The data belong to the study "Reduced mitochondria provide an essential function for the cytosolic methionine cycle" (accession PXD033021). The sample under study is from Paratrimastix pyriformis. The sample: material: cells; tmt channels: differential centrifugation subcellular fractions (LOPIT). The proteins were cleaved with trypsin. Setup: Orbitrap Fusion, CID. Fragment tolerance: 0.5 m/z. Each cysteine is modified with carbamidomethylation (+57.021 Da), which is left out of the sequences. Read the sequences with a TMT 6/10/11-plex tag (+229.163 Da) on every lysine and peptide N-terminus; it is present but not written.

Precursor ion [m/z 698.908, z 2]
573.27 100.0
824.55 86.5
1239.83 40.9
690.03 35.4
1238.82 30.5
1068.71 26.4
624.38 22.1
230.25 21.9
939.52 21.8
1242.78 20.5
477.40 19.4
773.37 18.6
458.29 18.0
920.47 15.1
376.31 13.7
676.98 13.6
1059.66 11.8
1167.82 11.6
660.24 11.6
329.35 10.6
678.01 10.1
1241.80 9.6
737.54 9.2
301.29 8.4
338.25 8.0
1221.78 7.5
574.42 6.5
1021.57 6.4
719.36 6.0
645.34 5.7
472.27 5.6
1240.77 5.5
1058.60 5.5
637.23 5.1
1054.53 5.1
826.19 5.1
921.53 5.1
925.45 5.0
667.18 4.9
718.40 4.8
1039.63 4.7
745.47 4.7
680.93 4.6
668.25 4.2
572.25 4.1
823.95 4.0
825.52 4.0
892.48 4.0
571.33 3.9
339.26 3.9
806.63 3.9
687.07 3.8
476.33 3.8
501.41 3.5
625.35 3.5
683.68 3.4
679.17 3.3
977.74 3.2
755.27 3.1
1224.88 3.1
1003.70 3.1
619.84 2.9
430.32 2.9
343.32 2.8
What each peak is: 301.29 (a1); 329.35 (b1); 376.31 (y1); 430.32 (a2); 458.29 (b2); 477.40 (y2); 573.27 (b3); 574.42 (b3+i); 624.38 (y3); 625.35 (y3+i); 660.24 (b4); 690.03 (p-18^2); 737.54 (y4); 745.47 (a5); 773.37 (b5); 824.55 (y5); 825.52 (y5+i); 892.48 (a6); 920.47 (b6); 939.52 (y6); 1021.57 (b7); 1068.71 (y7)
Assignment: VEDSLFTK
ID confidence: confident
PTMs: only the fixed ones; Elemental formula: C58[13C]8H107N11[15N]2O19; Calculated monoisotopic mass: 1395.8015 Da; Bonds covered: 7 of 7; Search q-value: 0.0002; Protein: Right handed beta helix domain-containing protein (PAPYR_3208, A0ABQ8UN16); Residues: 272-279; Species: Paratrimastix pyriformis; Observed mass: 1395.801 Da; Residues whose order the peaks leave open: none